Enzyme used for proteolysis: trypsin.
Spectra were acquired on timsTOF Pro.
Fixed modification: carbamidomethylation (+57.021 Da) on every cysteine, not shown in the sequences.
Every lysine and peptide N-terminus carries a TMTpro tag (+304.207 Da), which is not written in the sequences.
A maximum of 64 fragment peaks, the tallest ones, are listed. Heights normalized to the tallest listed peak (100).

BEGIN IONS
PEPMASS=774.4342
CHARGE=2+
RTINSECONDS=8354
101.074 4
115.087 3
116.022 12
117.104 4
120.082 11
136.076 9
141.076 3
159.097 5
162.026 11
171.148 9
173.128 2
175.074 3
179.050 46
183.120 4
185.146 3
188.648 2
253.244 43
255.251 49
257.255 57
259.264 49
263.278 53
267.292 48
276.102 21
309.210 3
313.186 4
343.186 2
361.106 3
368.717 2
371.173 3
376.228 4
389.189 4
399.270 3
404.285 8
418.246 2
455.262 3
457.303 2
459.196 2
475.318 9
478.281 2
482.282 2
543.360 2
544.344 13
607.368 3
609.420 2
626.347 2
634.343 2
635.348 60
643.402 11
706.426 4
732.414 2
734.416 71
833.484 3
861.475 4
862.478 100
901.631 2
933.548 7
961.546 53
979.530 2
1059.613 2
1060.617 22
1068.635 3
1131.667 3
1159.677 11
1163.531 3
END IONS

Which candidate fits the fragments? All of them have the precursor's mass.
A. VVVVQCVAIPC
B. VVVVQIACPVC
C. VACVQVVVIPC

Answer: C
Matched b and y ions stand at 5 for A, 2 for B and 11 for C.

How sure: 99%
Fragment annotation: 179.05 y1, 276.10 y2, 389.19 y3, 404.29 b1, 475.32 b2, 635.35 b3, 734.42 b4, 862.48 b5, 961.55 b6, 1060.62 b7, 1159.68 b8, 371.17 y3-H2O, 457.30 b2-H2O, 706.43 a4, 933.55 a6